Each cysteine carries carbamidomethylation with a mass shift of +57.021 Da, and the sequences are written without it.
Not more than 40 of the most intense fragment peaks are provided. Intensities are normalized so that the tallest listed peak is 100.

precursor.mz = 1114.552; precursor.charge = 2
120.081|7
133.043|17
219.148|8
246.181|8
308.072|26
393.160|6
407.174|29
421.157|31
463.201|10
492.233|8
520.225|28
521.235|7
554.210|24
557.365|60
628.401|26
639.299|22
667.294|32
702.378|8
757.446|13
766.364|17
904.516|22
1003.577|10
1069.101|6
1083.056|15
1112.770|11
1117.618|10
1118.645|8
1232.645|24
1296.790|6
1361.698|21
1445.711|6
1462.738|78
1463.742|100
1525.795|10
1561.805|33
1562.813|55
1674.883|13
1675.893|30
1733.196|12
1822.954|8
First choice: FVCM(+15.99)LVTEDNVFEAPTIVK (0.99)
Monoisotopic mass: 2227.0905 Da | Backbone bonds with an ion: 13 of 18
Fragment ions: F immonium at 120.081; C(cam) immonium at 133.043; a2 at 219.148; y2 at 246.181; int(CM(+15.99)) at 308.072; b3 at 407.174; int(CM(+15.99)L) at 421.157; int(VCM(+15.99)L) at 520.225; b4 at 554.210; y5 at 557.365; y6 at 628.401; a5 at 639.299; b5 at 667.294; y7 at 757.446; b6 at 766.364; y8 at 904.516; y9 at 1003.577; y10 at 1117.618; y11 at 1232.645; y12 at 1361.698; y13-NH3 at 1445.711; y13 at 1462.738; y13 M+1 at 1463.742; y14 at 1561.805; y14 M+1 at 1562.813; y15 at 1674.883

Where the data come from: Material from Homo sapiens was analysed. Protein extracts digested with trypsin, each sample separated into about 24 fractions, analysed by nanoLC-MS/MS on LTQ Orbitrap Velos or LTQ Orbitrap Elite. The digesting enzyme was trypsin. Frag. method: HCD.